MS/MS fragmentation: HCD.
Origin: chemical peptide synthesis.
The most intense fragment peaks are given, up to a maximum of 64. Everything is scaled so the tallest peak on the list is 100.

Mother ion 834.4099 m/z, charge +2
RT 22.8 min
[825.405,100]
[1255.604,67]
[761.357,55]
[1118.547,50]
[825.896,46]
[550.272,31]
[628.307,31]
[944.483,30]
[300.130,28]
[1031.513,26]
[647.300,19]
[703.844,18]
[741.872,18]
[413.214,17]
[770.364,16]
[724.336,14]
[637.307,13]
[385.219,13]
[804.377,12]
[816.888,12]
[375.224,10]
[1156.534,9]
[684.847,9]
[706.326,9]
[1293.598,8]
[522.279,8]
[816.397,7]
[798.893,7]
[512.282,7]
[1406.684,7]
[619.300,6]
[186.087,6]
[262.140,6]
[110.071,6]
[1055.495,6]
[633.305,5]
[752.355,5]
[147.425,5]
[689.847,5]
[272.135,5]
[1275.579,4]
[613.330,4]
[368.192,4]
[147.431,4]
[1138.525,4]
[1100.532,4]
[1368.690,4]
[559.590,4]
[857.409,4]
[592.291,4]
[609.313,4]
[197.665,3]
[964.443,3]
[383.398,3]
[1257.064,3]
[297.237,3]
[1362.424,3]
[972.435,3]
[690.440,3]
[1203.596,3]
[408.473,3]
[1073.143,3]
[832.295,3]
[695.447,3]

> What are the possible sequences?
  ANNIHSSPSFTHLDK: 0.99

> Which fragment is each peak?
262.14: y2 +DK; 375.22: y3 +L; 512.28: y4 +H; 613.33: y5 +T; 944.48: y8 +PSF; 1031.51: y9 +S; 1118.55: y10 +S; 1255.60: y11 +H; 628.31: y11^2+; 1368.69: y12 +I; 684.85: y12^2+; 741.87: y13^2+ +N; 798.89: y14^2+ +N; 186.09: b2 +AN; 300.13: b3 +N; 413.21: b4 +I; 550.27: b5 +H; 637.31: b6 +S; 724.34: b7 +S; 1055.50: b10 +PSF; 1156.53: b11 +T; 1293.60: b12 +H; 647.30: b12^2+; 1406.68: b13 +L; 703.84: b13^2+; 761.36: b14^2+ +D; 1100.53: y10-H2O; 619.30: b6-H2O; 706.33: b7-H2O; 1138.53: b11-H2O; 1275.58: b12-H2O; 752.36: b14-H2O^2+; 272.14: a3; 385.22: a4; 522.28: a5; 609.31: a6; 825.41: p-H2O^2+; 825.90: p-NH3^2+; 110.07: imm(H)